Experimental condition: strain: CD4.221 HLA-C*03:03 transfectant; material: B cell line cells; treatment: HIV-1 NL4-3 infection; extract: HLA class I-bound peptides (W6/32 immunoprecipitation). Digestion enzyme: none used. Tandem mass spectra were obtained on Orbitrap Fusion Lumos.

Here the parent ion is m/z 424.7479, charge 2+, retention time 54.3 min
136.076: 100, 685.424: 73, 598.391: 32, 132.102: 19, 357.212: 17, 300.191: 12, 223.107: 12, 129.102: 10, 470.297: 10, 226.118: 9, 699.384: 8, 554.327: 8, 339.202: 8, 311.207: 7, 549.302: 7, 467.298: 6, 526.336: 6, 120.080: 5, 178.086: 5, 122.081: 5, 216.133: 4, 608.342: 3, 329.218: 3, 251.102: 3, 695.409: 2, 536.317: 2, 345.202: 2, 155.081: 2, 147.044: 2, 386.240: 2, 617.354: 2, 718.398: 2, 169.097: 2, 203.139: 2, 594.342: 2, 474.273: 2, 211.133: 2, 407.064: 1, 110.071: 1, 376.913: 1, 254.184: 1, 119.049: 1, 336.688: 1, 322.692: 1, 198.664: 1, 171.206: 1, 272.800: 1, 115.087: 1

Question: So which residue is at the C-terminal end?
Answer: Leucine or isoleucine (L/I)

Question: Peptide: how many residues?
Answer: Number of residues: 8.

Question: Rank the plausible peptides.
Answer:
1. YSKIGPAL, probability 99%

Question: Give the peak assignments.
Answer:
ion	m/z
y1	132.102
y2	203.139
y3	300.191
y4	357.212
y5	470.297
y6	598.391
y7	685.424
b2	251.102
b5	549.302
y4-H2O	339.202
b4-H2O	474.273
b7-H2O	699.384
a2	223.107
GP internal	155.081
PA internal	169.097
SK internal	216.133
GPA internal	226.118
SKI-H2O internal	311.207
SKI internal	329.218
SKIG internal	386.240
Y immonium	136.076

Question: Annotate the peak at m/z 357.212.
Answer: m/z 357.212 is assigned as y4, that is, the last 4 residues (GPAL), charge 1+.

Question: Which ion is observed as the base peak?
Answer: The ion Y immonium accounts for m/z 136.076: the immonium ion of tyrosine.